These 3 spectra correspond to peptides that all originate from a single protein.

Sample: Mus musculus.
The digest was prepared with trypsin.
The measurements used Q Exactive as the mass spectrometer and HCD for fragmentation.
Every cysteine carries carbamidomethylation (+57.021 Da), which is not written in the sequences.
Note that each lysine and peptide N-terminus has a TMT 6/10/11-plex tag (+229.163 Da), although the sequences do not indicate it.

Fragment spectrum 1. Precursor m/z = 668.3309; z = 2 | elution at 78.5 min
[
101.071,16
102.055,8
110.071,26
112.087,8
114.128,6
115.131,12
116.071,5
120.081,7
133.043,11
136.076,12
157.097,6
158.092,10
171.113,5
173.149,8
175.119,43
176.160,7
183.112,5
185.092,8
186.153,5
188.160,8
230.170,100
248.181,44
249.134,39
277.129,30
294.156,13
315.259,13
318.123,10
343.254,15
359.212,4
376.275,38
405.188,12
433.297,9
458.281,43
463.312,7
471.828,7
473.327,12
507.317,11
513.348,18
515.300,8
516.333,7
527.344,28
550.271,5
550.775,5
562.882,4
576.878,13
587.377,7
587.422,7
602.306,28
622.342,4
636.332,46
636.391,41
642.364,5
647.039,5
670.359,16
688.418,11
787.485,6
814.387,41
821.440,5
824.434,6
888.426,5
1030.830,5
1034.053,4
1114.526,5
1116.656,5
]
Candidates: {"LDPDM[+15.9949]ALCR": "confident"}
Peak identities:
m/z 112.087: R-17 immonium
m/z 133.043: C(cam) immonium
m/z 158.092: y(1)-17
m/z 175.119: y(1)
m/z 230.170: cleaved tag
m/z 315.259: a(1)
m/z 318.123: y(2)-17
m/z 343.254: b(1)
m/z 458.281: b(2)
m/z 527.344: a(3)
m/z 602.306: y(5)-64
m/z 636.332: precursor-64^2
m/z 642.364: a(4)
m/z 670.359: b(4)
m/z 814.387: y(7)-64
m/z 824.434: b(6)-64
m/z 888.426: b(6)

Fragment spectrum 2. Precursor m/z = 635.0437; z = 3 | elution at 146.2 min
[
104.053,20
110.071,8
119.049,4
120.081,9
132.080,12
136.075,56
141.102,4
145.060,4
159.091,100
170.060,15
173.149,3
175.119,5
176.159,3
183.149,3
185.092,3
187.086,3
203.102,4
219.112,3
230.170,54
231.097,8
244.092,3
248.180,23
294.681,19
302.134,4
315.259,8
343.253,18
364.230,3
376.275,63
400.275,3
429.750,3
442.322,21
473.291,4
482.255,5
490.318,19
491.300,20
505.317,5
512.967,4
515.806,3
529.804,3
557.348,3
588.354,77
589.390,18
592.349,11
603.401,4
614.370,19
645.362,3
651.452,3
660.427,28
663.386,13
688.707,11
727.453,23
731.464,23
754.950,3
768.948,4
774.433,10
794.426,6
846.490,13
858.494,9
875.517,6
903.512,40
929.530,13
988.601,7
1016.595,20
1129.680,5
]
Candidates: {"IVFAADGLLWPDK": "confident"}
Peak identities:
m/z 120.081: F immonium
m/z 159.091: W immonium
m/z 219.112: FA internal
m/z 230.170: cleaved tag
m/z 244.092: ADG internal
m/z 294.681: y(3)^2
m/z 315.259: a(1)
m/z 343.253: b(1)
m/z 376.275: y(1)
m/z 442.322: b(2)
m/z 473.291: y(2)-18
m/z 491.300: y(2)
m/z 588.354: y(3)
m/z 589.390: b(3)
m/z 660.427: b(4)
m/z 731.464: b(5)
m/z 774.433: y(4)
m/z 846.490: b(6)
m/z 875.517: a(7)
m/z 903.512: b(7)
m/z 988.601: a(8)
m/z 1016.595: b(8)
m/z 1129.680: b(9)

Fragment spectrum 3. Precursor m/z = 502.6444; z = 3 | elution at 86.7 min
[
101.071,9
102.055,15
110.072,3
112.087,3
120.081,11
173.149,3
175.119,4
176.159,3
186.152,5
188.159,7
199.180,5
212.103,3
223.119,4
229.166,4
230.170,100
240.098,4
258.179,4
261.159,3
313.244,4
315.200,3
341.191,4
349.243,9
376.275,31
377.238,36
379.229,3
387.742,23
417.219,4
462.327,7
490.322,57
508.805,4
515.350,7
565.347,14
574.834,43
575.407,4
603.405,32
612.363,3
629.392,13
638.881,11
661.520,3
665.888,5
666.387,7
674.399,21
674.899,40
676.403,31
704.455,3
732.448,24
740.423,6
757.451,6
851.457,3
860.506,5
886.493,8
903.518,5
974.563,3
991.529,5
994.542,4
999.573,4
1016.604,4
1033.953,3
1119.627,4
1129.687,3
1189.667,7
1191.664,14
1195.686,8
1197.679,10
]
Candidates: {"FLIEQNRK": "confident"}
Peak identities:
m/z 101.071: Q immonium
m/z 102.055: E immonium
m/z 112.087: R-17 immonium
m/z 120.081: F immonium
m/z 230.170: cleaved tag
m/z 258.179: y(2)-17^2
m/z 315.200: y(3)-17^2
m/z 349.243: a(1)
m/z 376.275: y(1)
m/z 377.238: b(1)
m/z 379.229: y(4)-17^2
m/z 387.742: y(4)^2
m/z 462.327: a(2)
m/z 490.322: b(2)
m/z 508.805: y(6)^2
m/z 515.350: y(2)-17
m/z 565.347: y(7)^2
m/z 575.407: a(3)
m/z 603.405: b(3)
m/z 629.392: y(3)-17
m/z 704.455: a(4)
m/z 732.448: b(4)
m/z 757.451: y(4)-17
m/z 860.506: b(5)
m/z 886.493: y(5)-17
m/z 903.518: y(5)
m/z 999.573: y(6)-17
m/z 1016.604: y(6)
m/z 1129.687: y(7)

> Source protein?
Procollagen-lysine,2-oxoglutarate 5-dioxygenase 2 (Plod2, Q9R0B9).

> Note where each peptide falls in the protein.
IVFAADGLLWPDK (136-148), FLIEQNRK (405-412), LDPDMALCR (487-495).

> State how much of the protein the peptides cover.
They cover 30 of 737 residues (4%).